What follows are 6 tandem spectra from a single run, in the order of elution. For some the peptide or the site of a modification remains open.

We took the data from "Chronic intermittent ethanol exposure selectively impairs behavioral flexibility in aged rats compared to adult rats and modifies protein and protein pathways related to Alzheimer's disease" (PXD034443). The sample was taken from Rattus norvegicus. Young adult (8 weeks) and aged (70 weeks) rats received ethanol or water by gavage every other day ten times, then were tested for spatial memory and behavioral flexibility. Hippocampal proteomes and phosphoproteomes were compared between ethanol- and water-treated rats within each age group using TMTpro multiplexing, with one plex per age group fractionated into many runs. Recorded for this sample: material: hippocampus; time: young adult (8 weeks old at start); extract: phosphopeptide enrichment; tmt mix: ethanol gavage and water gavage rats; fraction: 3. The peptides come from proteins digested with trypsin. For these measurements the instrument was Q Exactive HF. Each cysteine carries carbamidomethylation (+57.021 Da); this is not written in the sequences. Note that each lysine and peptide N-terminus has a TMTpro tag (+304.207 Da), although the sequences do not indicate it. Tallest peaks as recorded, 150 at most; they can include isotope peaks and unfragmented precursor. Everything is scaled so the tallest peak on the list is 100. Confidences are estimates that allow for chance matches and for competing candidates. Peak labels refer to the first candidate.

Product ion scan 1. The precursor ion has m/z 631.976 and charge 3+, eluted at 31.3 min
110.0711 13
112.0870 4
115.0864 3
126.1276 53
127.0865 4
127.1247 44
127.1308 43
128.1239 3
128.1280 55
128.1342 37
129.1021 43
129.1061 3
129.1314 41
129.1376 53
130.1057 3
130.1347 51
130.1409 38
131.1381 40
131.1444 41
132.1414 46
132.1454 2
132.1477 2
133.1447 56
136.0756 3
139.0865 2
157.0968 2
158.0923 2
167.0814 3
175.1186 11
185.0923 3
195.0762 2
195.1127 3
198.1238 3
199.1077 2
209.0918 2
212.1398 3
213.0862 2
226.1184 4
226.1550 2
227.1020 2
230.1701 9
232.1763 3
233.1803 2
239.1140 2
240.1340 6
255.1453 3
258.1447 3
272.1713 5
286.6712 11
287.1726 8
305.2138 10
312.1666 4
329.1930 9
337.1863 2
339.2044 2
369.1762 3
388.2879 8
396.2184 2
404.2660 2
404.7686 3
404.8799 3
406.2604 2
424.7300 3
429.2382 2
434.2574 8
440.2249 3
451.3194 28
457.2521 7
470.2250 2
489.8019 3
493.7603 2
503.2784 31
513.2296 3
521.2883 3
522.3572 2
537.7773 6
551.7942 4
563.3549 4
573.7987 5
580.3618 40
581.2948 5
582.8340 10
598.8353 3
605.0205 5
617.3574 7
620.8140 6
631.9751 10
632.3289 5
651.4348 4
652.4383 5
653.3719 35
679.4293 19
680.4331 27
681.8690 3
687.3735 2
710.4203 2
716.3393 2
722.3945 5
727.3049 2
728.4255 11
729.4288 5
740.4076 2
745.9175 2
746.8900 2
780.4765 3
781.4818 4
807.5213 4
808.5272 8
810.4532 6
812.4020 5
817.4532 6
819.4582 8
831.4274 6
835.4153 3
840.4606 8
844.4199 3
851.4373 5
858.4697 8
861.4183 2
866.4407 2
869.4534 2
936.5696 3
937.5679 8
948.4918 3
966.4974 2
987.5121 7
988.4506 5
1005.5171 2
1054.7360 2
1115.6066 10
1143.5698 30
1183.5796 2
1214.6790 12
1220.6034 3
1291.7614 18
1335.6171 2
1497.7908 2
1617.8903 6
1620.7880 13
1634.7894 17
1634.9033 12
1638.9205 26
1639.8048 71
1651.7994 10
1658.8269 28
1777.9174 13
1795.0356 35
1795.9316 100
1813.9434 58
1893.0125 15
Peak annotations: 133.1447 [tag reporter], 128.1280 [tag reporter], 126.1276 [tag reporter], 129.1376 [tag reporter], 130.1347 [tag reporter], 132.1414 [tag reporter], 127.1247 [tag reporter], 127.1308 [tag reporter], 129.1314 [tag reporter], 131.1444 [tag reporter], 131.1381 [tag reporter], 130.1409 [tag reporter], 128.1342 [tag reporter], 653.3719 [y6], 1143.5698 [b9-H3PO4], 175.1186 [y1], 631.9751 [precursor+++], 305.2138 [cleaved tag], 329.1930 [y3], 457.2521 [y4], 537.7773 [b8++], 831.4274 [b6-NH3], 620.8140 [b10-H3PO4++], 272.1713 [y2], 722.3945 [y7-H3PO4], 851.4373 [y8-H3PO4], 112.0870 [imm(R-NH3)], 312.1666 [y3-NH3], 255.1453 [y2-NH3], 948.4918 [y9-H3PO4], 1220.6034 [y13-H3PO4], 440.2249 [y4-NH3], 128.1239 [tag reporter], 424.7300 [b6++], 132.1454 [tag reporter], 687.3735 [b4-NH3], 1005.5171 [y10-H3PO4], 158.0923 [y1-NH3], 396.2184 [b5++], 132.1477 [tag reporter], 1335.6171 [y14-H3PO4]
Top hit: RDGASGPES[+79.9663]PVQGPR (confidence 0.90)
Matched intensity: 44%
Bond coverage: 8 of 14
Observed mass: 1892.906 Da

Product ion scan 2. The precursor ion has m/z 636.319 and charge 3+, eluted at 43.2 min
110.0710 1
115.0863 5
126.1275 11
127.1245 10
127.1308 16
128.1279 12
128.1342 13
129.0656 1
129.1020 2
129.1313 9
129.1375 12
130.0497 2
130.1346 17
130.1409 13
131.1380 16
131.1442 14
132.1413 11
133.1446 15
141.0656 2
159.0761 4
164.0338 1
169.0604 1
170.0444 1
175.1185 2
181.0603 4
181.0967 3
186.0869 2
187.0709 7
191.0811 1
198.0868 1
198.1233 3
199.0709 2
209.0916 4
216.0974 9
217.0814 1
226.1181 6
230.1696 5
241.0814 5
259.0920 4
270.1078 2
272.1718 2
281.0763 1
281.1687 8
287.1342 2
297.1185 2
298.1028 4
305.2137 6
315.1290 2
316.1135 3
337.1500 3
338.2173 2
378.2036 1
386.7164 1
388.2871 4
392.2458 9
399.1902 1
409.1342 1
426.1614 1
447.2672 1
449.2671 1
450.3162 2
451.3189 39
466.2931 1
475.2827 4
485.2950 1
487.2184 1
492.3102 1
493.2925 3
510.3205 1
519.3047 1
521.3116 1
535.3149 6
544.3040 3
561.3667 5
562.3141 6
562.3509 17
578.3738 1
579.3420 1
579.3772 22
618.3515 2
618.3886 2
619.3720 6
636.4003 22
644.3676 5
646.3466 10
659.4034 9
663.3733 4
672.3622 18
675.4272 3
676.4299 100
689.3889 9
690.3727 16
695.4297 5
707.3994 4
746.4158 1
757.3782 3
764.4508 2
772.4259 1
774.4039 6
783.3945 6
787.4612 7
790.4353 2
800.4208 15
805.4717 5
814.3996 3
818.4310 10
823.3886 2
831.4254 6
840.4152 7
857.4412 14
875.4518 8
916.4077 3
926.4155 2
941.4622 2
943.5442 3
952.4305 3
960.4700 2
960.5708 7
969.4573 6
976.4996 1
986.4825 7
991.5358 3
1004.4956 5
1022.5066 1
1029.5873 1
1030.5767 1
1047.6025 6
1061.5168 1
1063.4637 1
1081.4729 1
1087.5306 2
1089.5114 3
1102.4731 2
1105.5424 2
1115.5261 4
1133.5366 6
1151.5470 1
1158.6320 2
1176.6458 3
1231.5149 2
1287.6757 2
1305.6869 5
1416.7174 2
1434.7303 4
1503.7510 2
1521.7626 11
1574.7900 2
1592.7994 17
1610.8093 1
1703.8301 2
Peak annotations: 676.4299 [y3], 451.3189 [y1], 579.3772 [y2], 130.1346 [tag reporter], 562.3509 [y2-NH3], 690.3727 [b4-H3PO4], 131.1380 [tag reporter], 127.1308 [tag reporter], 133.1446 [tag reporter], 131.1442 [tag reporter], 130.1409 [tag reporter], 128.1342 [tag reporter], 129.1375 [tag reporter], 128.1279 [tag reporter], 132.1413 [tag reporter], 126.1275 [tag reporter], 818.4310 [b5-H3PO4], 127.1245 [tag reporter], 129.1313 [tag reporter], 659.4034 [y3-NH3], 392.2458 [b1], 875.4518 [b6-H3PO4], 187.0709 [int(GE)], 787.4612 [y4-H2O], 226.1181 [int(PQ)], 305.2137 [cleaved tag], 562.3141 [b3-H3PO4], 1133.5366 [b8-H3PO4], 1004.4956 [b7-H3PO4], 561.3667 [y2-H2O], 241.0814 [int(EE-H2O)], 805.4717 [y4], 259.0920 [int(EE)], 159.0761 [int(GE-CO)], 475.2827 [b2-H2O], 298.1028 [int(GEE-H2O)], 493.2925 [b2], 916.4077 [b5], 316.1135 [int(GEE)], 198.1233 [int(PQ-CO)], 991.5358 [y6], 1102.4731 [b7], 315.1290 [int(QGE)], 297.1185 [int(QGE-H2O)], 1231.5149 [b8], 186.0869 [int(QG)], 169.0604 [int(GE-H2O)]
Top hit: STS[+79.9663]QQGEEPQK (confidence 0.98)
Matched intensity: 57%
Bond coverage: 7 of 10
Protein match: Synapsin-3 (Syn3, O70441)
Residues: 517-527
Species: Rattus norvegicus
Observed mass: 1905.935 Da

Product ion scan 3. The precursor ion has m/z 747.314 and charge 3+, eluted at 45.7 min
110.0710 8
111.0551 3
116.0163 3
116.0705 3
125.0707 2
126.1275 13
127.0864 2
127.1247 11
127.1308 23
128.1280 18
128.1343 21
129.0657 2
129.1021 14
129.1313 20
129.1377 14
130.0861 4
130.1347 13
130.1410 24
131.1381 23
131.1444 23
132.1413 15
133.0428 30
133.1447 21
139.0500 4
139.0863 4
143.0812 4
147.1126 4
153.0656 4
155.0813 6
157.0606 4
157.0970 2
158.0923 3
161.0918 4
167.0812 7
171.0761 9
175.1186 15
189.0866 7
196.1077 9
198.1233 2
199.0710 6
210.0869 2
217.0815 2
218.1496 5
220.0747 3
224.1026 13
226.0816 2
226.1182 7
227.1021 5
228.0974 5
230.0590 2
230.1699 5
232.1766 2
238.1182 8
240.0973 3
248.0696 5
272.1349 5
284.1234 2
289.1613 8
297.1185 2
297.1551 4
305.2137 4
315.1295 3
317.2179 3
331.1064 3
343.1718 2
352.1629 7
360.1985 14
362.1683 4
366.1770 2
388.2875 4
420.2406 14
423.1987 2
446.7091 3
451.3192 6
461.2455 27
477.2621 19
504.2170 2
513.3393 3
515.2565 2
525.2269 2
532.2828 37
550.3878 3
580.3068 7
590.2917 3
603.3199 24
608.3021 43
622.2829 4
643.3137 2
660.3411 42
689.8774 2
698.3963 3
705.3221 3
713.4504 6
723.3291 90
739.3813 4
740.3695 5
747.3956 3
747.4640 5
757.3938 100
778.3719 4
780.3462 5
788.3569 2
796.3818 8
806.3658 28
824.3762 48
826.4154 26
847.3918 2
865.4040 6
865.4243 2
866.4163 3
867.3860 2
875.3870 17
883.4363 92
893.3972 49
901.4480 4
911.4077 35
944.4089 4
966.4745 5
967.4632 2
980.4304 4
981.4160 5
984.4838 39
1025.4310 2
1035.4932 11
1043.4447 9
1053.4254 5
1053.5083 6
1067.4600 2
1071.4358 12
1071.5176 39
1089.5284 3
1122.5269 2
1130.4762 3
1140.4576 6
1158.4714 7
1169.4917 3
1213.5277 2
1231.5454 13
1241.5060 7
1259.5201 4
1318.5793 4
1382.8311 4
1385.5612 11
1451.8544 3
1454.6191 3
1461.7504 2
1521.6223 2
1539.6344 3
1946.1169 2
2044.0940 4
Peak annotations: 757.3938 [y8], 883.4363 [y10-H3PO4], 723.3291 [b4], 893.3972 [b6-H2O], 824.3762 [b5], 608.3021 [b3], 660.3411 [y7], 984.4838 [y11-H3PO4], 1071.5176 [y12-H3PO4], 532.2828 [y5], 911.4077 [b6], 133.0428 [imm(C(cam))], 806.3658 [b5-H2O], 461.2455 [y4], 826.4154 [y9-H3PO4], 603.3199 [y6], 130.1410 [tag reporter], 131.1381 [tag reporter], 131.1444 [tag reporter], 127.1308 [tag reporter], 133.1447 [tag reporter], 128.1343 [tag reporter], 129.1313 [tag reporter], 477.2621 [b2], 128.1280 [tag reporter], 132.1413 [tag reporter], 175.1186 [y1], 129.1377 [tag reporter], 420.2406 [b1], 360.1985 [y3], 1231.5454 [y13-H3PO4], 126.1275 [tag reporter], 130.1347 [tag reporter], 1071.4358 [b7], 127.1247 [tag reporter], 1385.5612 [b11-H3PO4], 171.0761 [int(TS-H2O)], 1043.4447 [a7], 796.3818 [a5], 289.1613 [y2], 189.0866 [int(TS)], 1158.4714 [b8], 580.3068 [a3], 226.1182 [int(PGA)], 1241.5060 [b9-H2O], 1140.4576 [b8-H2O], 155.0813 [int(PG)], 199.0710 [int(DT-H2O)], 740.3695 [y8-NH3], 981.4160 [y10], 272.1349 [y2-NH3], 248.0696 [int(SC)], 1053.4254 [b7-H2O], 161.0918 [int(TS-CO)], 305.2137 [cleaved tag], 1318.5793 [y14-H3PO4], 143.0812 [int(AA)], 297.1551 [int(PGAA)], 1259.5201 [b9], 739.3813 [y8-H2O], 220.0747 [int(SC-CO)], 705.3221 [b4-H2O], 590.2917 [b3-H2O], 1130.4762 [a8], 1539.6344 [b13-H3PO4], 1169.4917 [y12], 158.0923 [y1-NH3], 127.0864 [int(PG-CO)], 217.0815 [int(DT)], 129.0657 [int(GA)], 515.2565 [y5-NH3], 343.1718 [y3-NH3], 230.0590 [int(SC-H2O)], 643.3137 [y7-NH3]
Top hit: DGMDTSCSTGS[+79.9663]PGAATANR (confidence 0.99)
Matched intensity: 80%
Bond coverage: 17 of 18
Protein match: Sphingosine 1-phosphate receptor 5 (S1pr5, Q9JKM5)
Residues: 374-392
Species: Rattus norvegicus
Observed mass: 2238.920 Da

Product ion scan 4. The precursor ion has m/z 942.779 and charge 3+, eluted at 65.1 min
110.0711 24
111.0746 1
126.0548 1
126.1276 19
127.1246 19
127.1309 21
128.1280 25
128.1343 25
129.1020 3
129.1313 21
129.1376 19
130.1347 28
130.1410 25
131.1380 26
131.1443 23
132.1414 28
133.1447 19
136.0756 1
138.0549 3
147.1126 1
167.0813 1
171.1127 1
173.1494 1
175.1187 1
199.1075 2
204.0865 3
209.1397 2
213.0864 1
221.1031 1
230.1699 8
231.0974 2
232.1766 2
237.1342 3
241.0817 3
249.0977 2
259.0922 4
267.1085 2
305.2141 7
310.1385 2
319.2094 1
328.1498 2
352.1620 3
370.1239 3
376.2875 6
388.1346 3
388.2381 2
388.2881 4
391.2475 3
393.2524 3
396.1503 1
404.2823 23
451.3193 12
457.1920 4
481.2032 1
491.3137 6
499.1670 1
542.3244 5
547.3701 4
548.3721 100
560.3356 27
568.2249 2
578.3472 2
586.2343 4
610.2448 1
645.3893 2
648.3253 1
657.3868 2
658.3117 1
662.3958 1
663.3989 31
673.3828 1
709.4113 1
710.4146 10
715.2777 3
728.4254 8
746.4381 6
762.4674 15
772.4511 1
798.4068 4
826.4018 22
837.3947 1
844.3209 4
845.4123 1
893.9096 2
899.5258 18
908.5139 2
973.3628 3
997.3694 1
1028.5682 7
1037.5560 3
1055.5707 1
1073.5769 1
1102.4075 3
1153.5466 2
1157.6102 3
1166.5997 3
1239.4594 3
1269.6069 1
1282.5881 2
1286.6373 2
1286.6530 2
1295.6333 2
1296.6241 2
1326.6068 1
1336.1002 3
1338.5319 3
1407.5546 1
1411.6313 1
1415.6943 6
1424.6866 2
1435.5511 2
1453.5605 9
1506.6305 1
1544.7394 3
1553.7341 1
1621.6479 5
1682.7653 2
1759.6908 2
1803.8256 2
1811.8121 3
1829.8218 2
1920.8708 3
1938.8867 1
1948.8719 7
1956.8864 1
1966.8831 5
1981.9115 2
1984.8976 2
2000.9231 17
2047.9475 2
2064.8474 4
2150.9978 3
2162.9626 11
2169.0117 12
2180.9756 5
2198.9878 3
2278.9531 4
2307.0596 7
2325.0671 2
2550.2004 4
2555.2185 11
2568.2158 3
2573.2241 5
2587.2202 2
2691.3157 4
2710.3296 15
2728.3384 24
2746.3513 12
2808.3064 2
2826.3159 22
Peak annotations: 548.3721 [y2], 663.3989 [y3], 130.1347 [tag reporter], 132.1414 [tag reporter], 560.3356 [b3-H3PO4], 131.1380 [tag reporter], 128.1343 [tag reporter], 128.1280 [tag reporter], 130.1410 [tag reporter], 110.0711 [imm(H)], 131.1443 [tag reporter], 404.2823 [b1], 2826.3159 [precursor], 826.4018 [b5], 127.1309 [tag reporter], 129.1313 [tag reporter], 127.1246 [tag reporter], 126.1276 [tag reporter], 133.1447 [tag reporter], 129.1376 [tag reporter], 899.5258 [y5], 2000.9231 [y14], 762.4674 [y4], 451.3193 [y1], 2169.0117 [y16], 728.4254 [b5-H3PO4], 305.2141 [cleaved tag], 1028.5682 [y6], 491.3137 [b2], 1415.6943 [y9], 376.2875 [a1], 2180.9756 [b17-H3PO4], 1966.8831 [b15-H3PO4], 259.0922 [int(EE)], 2064.8474 [b15], 586.2343 [int(PTEEE)], 798.4068 [a5], 457.1920 [int(PTEE)], 2278.9531 [b17], 715.2777 [int(PTEEEE)], 1157.6102 [y7], 237.1342 [int(HV)], 241.0817 [int(EE-H2O)], 1544.7394 [y10], 388.1346 [int(EEE)], 2150.9978 [y16-H2O], 352.1620 [int(HVD)], 370.1239 [int(EEE-H2O)], 2325.0671 [y18-H3PO4], 209.1397 [int(HV-CO)], 1286.6530 [y8], 310.1385 [int(PTE-H2O)], 267.1085 [int(EH)], 328.1498 [int(PTE)], 657.3868 [b4-H3PO4], 199.1075 [int(PT)], 645.3893 [y3-H2O], 1153.5466 [b8], 1282.5881 [b9], 231.0974 [int(TE)], 1829.8218 [b14-H3PO4], 249.0977 [int(EH-H2O)], 837.3947 [y11++], 1055.5707 [b8-H3PO4], 1411.6313 [b10], 658.3117 [b3], 481.2032 [int(EHVD)], 396.1503 [int(EEH)], 171.1127 [int(PT-CO)], 111.0746 [imm(H) 13C], 213.0864 [int(DP)]
Top hit: VSS[+79.9663]PAPTEEEEEEEHVDPK (confidence 0.95)
Matched intensity: 74%
Bond coverage: 15 of 18
Protein match: AT-rich interaction domain 1A (Arid1a, D4A3E3)
Residues: 1761-1779
Species: Rattus norvegicus
Observed mass: 2825.315 Da

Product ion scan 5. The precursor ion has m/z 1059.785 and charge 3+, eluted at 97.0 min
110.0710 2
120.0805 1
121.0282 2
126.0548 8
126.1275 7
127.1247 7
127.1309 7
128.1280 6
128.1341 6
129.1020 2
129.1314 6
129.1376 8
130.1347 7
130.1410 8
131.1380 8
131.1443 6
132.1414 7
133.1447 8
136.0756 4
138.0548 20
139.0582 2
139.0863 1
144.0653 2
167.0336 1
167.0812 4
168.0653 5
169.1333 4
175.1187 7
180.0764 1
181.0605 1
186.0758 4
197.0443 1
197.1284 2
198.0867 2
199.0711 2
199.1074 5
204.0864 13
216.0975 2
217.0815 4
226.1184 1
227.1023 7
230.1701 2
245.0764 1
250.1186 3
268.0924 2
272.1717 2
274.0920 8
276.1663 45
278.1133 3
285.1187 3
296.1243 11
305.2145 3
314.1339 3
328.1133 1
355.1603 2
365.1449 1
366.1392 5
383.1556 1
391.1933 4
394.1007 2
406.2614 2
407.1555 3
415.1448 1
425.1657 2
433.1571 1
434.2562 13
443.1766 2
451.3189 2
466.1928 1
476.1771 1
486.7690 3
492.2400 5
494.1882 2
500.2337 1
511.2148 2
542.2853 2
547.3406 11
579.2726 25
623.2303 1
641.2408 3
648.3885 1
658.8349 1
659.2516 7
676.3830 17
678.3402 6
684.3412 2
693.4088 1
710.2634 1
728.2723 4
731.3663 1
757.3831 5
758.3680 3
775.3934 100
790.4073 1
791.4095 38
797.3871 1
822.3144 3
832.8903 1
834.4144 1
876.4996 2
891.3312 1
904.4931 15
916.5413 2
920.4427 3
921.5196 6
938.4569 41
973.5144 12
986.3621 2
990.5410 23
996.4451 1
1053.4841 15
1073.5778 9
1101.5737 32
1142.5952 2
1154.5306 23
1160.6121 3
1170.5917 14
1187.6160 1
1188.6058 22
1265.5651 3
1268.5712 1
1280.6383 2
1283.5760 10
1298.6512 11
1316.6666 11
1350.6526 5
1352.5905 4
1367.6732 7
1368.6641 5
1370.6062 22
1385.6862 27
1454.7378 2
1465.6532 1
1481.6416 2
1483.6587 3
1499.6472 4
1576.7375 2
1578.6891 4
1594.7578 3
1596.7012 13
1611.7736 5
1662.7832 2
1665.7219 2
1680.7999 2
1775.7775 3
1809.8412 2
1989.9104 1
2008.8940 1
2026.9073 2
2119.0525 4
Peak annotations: 775.3934 [y7], 276.1663 [y2], 938.4569 [y8], 791.4095 [b4], 1101.5737 [b7-H3PO4], 579.2726 [y5], 1154.5306 [y10], 1370.6062 [y12], 1188.6058 [b8-H3PO4], 676.3830 [b3], 904.4931 [b5], 1053.4841 [y9], 434.2562 [b1], 1596.7012 [y14], 973.5144 [b6-H3PO4], 547.3406 [b2], 1316.6666 [b9-H3PO4], 296.1243 [int(PES-H2O)], 1283.5760 [y11], 129.1376 [tag reporter], 133.1447 [tag reporter], 130.1410 [tag reporter], 131.1380 [tag reporter], 130.1347 [tag reporter], 126.1275 [tag reporter], 175.1187 [y1], 127.1309 [tag reporter], 127.1247 [tag reporter], 227.1023 [int(PE)], 659.2516 [int(PESETD)], 132.1414 [tag reporter], 128.1280 [tag reporter], 129.1314 [tag reporter], 678.3402 [y6], 128.1341 [tag reporter], 131.1443 [tag reporter], 492.2400 [y4], 199.1074 [int(PE-CO)], 757.3831 [y7-H2O], 136.0756 [imm(Y)], 391.1933 [y3], 217.0815 [int(ES)], 1578.6891 [y14-H2O], 169.1333 [int(PV-CO)], 1499.6472 [y13], 1352.5905 [y12-H2O], 758.3680 [y7-NH3], 314.1339 [int(PES)], 920.4427 [y8-H2O], 1483.6587 [b10-H3PO4], 305.2145 [cleaved tag], 1265.5651 [y11-H2O], 216.0975 [int(QS)], 406.2614 [a1], 1665.7219 [y15-H3PO4], 443.1766 [int(PESE)], 197.1284 [int(PV)], 394.1007 [int(S[+79.9663]PE)], 876.4996 [a5], 1481.6416 [y13-H2O], 198.0867 [int(QS-H2O)], 199.0711 [int(ES-H2O)], 500.2337 [int(PVSTD)], 648.3885 [a3], 245.0764 [int(ED)], 1268.5712 [b8-H2O], 433.1571 [int(SETD)]
Top hit: EIEDLS[+79.9663]QSQS[+79.9663]PESETDYPVSTDTR (confidence 0.70); or EIEDLSQS[+79.9663]QS[+79.9663]PESETDYPVSTDTR (confidence 0.25)
These differ only in where the modification sits.
Protein match: Neurobeachin (Nbea, A0A8I6AP41)
Residues: 994-1017
Species: Rattus norvegicus
Observed mass: 3176.333 Da

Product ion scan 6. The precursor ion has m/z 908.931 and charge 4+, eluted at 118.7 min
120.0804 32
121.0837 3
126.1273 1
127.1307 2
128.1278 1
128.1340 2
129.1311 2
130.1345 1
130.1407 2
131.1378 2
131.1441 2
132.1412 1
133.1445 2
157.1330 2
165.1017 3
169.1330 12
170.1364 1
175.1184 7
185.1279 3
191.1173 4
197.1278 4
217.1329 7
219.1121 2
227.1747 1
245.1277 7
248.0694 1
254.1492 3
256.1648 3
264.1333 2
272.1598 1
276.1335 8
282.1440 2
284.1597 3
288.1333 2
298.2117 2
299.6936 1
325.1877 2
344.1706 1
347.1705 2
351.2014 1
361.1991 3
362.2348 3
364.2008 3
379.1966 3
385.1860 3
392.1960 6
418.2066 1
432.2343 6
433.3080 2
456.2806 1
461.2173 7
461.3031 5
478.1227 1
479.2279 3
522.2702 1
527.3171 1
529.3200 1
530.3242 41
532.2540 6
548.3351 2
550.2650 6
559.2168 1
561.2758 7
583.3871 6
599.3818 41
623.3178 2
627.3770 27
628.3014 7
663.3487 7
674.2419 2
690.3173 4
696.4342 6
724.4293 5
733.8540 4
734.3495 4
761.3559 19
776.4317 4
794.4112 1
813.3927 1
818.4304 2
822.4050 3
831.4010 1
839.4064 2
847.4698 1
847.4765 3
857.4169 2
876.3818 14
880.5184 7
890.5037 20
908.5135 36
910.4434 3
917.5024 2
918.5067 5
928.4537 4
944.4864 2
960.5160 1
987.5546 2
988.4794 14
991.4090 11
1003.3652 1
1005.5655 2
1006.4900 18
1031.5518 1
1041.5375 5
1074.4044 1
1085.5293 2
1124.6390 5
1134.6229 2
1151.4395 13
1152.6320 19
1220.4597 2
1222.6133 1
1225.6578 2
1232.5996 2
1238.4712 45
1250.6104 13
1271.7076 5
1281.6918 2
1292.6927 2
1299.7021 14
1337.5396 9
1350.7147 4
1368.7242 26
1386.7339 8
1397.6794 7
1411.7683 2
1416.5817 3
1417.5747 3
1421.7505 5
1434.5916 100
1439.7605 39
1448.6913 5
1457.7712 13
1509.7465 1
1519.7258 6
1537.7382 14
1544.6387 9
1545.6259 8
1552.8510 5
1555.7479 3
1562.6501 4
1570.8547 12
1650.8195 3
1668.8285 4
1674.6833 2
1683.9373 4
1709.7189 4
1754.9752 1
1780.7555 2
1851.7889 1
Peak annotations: 1434.5916 [y12], 1238.4712 [y10], 530.3242 [b3-H3PO4], 120.0804 [imm(F)], 627.3770 [b4-H3PO4], 1152.6320 [b9-H3PO4], 761.3559 [y6], 1006.4900 [b7], 1299.7021 [b10-H3PO4], 1537.7382 [b12-H2O], 988.4794 [b7-H2O], 876.3818 [y7], 1457.7712 [b12-H3PO4], 1151.4395 [y9], 1250.6104 [b9], 169.1330 [int(PV-CO)], 1570.8547 [b13-H3PO4], 991.4090 [y8], 1337.5396 [y11], 1544.6387 [y13-H2O], 276.1335 [int(FQ)], 1386.7339 [b11-H3PO4], 1397.6794 [b10], 217.1329 [int(PF-CO)], 175.1184 [y1], 628.3014 [b3], 245.1277 [int(PF)], 561.2758 [y4], 663.3487 [int(PFFSAI)], 432.2343 [y3], 392.1960 [int(PFF)], 550.2650 [int(PFFSA)], 724.4293 [b5-H3PO4], 461.3031 [b2], 191.1173 [int(AF-CO)], 690.3173 [y5], 197.1278 [int(PV)], 1709.7189 [y14], 1683.9373 [b14-H3PO4], 1562.6501 [y13], 1668.8285 [b13], 1416.5817 [y12-H2O], 1417.5747 [y12-H2O 13C], 362.2348 [b1], 361.1991 [y2], 1555.7479 [b12], 185.1279 [int(AI)], 479.2279 [int(SPFF)], 256.1648 [int(LAA)], 284.1597 [int(PVS)], 1650.8195 [b13-H2O], 379.1966 [int(PPPS)], 822.4050 [b5], 121.0837 [imm(F) 13C], 254.1492 [int(SAI-H2O)], 1220.4597 [y10-H2O], 127.1307 [tag reporter], 219.1121 [int(AF)], 1780.7555 [y15], 129.1311 [tag reporter], 1085.5293 [b8-H2O], 130.1407 [tag reporter], 433.3080 [a2], 131.1441 [tag reporter], 298.2117 [int(AIL)], 133.1445 [tag reporter], 1005.5655 [b8-H3PO4], 282.1440 [int(PPS)], 347.1705 [int(AFQ)], 131.1378 [tag reporter], 157.1330 [int(AI-CO)], 264.1333 [int(PPS-H2O)], 674.2419 [int(PVSCDD)], 128.1340 [tag reporter], 325.1877 [int(QPV)], 1232.5996 [b9-H2O], 623.3178 [int(PPPSPF)], 1851.7889 [y16], 132.1412 [tag reporter], 559.2168 [int(PVSCD)], 1754.9752 [b15-H3PO4], 227.1747 [int(IL)], 128.1278 [tag reporter], 272.1598 [int(SAI)], 1222.6133 [a9], 418.2066 [int(AAFQ)], 248.0694 [int(SC)], 130.1345 [tag reporter], 478.1227 [int(SCDD)], 170.1364 [int(PV-CO) 13C], 344.1706 [y2-NH3], 794.4112 [a5], 126.1273 [tag reporter]
Top hit: GVS[+79.9663]PPPSPFFSAILAAFQPVSCDDAEEAWR (confidence 0.99)
Matched intensity: 68%
Bond coverage: 25 of 29
Protein match: FRY microtubule binding protein (Fry, A0A096MKB4)
Residues: 2699-2728
Species: Rattus norvegicus
Observed mass: 3631.695 Da